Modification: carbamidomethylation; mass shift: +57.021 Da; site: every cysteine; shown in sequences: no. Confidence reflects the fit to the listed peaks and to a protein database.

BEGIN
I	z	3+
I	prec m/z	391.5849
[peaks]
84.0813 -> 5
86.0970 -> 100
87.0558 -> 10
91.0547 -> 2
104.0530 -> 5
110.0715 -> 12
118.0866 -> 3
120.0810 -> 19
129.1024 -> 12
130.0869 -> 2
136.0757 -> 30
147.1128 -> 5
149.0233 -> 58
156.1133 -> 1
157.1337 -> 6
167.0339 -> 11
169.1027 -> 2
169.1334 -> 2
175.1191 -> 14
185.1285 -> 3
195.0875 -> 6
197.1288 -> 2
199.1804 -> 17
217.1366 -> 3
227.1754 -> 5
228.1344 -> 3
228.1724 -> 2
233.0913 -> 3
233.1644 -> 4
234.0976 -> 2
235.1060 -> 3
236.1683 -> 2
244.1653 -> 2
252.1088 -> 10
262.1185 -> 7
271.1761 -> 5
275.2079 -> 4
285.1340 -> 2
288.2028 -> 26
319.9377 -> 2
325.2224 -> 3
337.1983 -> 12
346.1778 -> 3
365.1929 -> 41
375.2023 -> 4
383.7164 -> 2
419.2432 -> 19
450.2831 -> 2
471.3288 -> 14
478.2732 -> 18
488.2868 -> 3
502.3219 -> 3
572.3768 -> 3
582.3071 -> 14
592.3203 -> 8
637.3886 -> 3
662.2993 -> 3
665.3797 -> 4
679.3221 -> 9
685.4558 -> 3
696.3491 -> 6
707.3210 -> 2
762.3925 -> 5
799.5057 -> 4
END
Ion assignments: 147.1128 is y1, 275.2079 is y2, 471.3288 is y4, 236.1683 is y4++, 572.3768 is y5, 685.4558 is y6, 799.5057 is y7, 227.1754 is b2, 488.2868 is b4, 129.1024 is y1-H2O, 130.0869 is y1-NH3, 199.1804 is a2, 325.2224 is int. PVK, 375.2023 is int. LFN, 84.0813 is K-NH3 immonium, 86.0970 is L/I immonium, 87.0558 is N immonium, 120.0810 is F immonium
Peptide candidates:
1. ILFNLTPVKK: 99%
Mods: none
Calculated mass: 1171.7329 Da
Explained intensity: 36%
Protein match: Uncharacterized protein (NEMVEDRAFT_v1g211304, A7SF37)
Species: Nematostella vectensis
Precursor neutral mass: 1171.733 Da

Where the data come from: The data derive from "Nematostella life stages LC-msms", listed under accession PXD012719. Origin (species): Nematostella vectensis. Proteins were cut into peptides with trypsin. What were the spectra measured on? Q Exactive. Where isotope peaks gave a fragment's charge, it was converted to its singly charged m/z.